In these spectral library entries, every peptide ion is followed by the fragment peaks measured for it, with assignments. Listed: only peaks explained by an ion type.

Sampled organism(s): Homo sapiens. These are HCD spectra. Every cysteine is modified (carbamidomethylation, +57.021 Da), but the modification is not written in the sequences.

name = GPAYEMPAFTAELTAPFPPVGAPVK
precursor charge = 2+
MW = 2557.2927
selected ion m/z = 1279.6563
# Mass, I, ion
120.081, 11.1, Imm-F
127.087, 7.3, a2
129.103, 7.4, y1-H2O
136.076, 11.3, Imm-Y
147.113, 8.0, y1
155.082, 9.2, b2
169.097, 13.1, internal PA
226.119, 22.3, b3
293.112, 7.3, internal YE
316.164, 6.2, internal PAF
343.234, 26.0, y3
361.188, 16.3, a4
389.182, 8.3, b4
422.240, 15.3, internal PPVGA
461.202, 9.3, internal PAYE
471.295, 21.1, y5
490.231, 8.2, a5
518.226, 19.8, b5
617.293, 14.9, internal PAFTAE
621.271, 17.3, a6
631.251, 6.1, b6-H2O
649.265, 37.9, b6
667.407, 10.8, y7
764.467, 100.0, y8
817.359, 8.1, b8
911.532, 6.1, y9
964.423, 11.9, b9
1008.590, 90.6, y10
1065.468, 6.1, b10
1079.629, 35.4, y11
1180.674, 32.7, y12
1265.552, 6.0, b12
1293.757, 15.1, y13
1422.798, 14.8, y14
1493.835, 18.1, y15
1594.884, 21.1, y16
1741.938, 8.0, y17
1910.048, 43.4, y19
Match probability: 99%

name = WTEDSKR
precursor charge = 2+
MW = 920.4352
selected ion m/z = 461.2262
# Mass, I, ion
159.092, 93.5, Imm-W
175.119, 23.4, y1
260.140, 12.5, a2
270.125, 3.4, b2-H2O
288.135, 11.1, b2
303.214, 3.7, y2
308.657, 4.0, y5-H2O++
317.662, 2.0, y5++
359.180, 2.1, y6-H2O++
368.186, 6.2, y6++
390.246, 31.3, y3
399.165, 2.6, b3-H2O
452.220, 5.5, parent-H2O++
452.713, 72.2, parent-NH3++
488.249, 2.4, y4-NH3
505.274, 30.3, y4
616.306, 8.8, y5-H2O
634.317, 88.4, y5
717.353, 6.3, y6-H2O
735.364, 100.0, y6
Match probability: 99%

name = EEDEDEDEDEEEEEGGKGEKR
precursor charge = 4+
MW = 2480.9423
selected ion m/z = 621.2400
# Mass, I, ion
175.119, 92.2, y1
231.098, 43.1, a2
241.081, 100.0, b2-H2O
259.093, 56.2, b2
303.214, 76.8, y2
342.094, 36.9, internal DED-H2O
356.109, 56.9, b3-H2O
360.104, 48.4, internal DED
485.146, 15.9, b4-H2O
486.251, 16.7, y9-H2O++
489.276, 51.0, y4
495.257, 49.1, y9++
559.779, 35.9, y10++
615.292, 36.6, y11-H2O++
624.295, 34.8, y11++
679.813, 15.8, y12-H2O++
688.819, 38.4, y12++
731.423, 92.3, y7
746.328, 51.5, y13++
860.463, 39.5, y8
862.260, 16.0, b7
989.502, 46.8, y9
990.511, 51.2, y9 13C
Match probability: 90%